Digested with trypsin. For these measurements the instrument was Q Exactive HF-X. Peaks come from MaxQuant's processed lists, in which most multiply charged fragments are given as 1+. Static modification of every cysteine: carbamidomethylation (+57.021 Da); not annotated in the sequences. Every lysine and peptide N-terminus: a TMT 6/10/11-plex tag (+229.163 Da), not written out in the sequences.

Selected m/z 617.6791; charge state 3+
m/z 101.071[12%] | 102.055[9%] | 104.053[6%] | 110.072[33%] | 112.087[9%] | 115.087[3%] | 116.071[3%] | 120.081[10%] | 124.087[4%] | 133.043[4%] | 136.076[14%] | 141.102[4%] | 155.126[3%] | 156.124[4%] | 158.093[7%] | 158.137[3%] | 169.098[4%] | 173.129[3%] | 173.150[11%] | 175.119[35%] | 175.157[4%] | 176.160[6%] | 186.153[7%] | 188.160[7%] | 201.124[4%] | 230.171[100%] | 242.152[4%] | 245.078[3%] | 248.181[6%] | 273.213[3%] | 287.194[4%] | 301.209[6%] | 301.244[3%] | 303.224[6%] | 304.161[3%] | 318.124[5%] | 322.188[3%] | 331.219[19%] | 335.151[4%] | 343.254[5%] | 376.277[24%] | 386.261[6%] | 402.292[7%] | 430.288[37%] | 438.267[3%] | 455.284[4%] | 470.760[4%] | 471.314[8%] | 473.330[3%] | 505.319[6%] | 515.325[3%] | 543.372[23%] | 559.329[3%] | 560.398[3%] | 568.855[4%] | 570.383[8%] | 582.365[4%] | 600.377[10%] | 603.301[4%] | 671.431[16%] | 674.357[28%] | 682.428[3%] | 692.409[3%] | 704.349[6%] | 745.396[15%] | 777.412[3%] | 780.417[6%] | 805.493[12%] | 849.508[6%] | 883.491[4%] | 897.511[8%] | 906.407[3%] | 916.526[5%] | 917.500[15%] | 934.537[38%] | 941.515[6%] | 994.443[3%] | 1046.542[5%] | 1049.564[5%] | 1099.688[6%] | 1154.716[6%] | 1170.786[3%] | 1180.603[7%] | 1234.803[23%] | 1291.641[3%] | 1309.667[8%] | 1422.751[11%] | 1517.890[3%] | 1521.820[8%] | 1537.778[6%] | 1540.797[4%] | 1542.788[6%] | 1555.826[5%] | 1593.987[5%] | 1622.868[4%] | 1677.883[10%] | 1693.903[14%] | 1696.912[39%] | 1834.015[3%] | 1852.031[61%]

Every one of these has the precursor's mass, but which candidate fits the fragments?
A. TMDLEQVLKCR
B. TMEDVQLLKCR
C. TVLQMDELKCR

C (TVLQMDELKCR). Count the b and y ions that match: 6 for A, 6 for B and 13 for C.

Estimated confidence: very strong
Peaks accounted for:
175.119: y1
335.151: y2
692.409: y3
805.493: y4
934.537: y5
1049.564: y6
1180.603: y7
331.219: b1
430.288: b2
543.372: b3
671.431: b4
917.500: b6
1046.542: b7
158.093: y1-NH3
318.124: y2-NH3
916.526: y5-H2O
1291.641: y8-NH3
303.224: a1
402.292: a2
101.071: imm Q
102.055: imm E
104.053: imm M
112.087: imm R-NH3
133.043: imm C(cam)
230.171: whole tag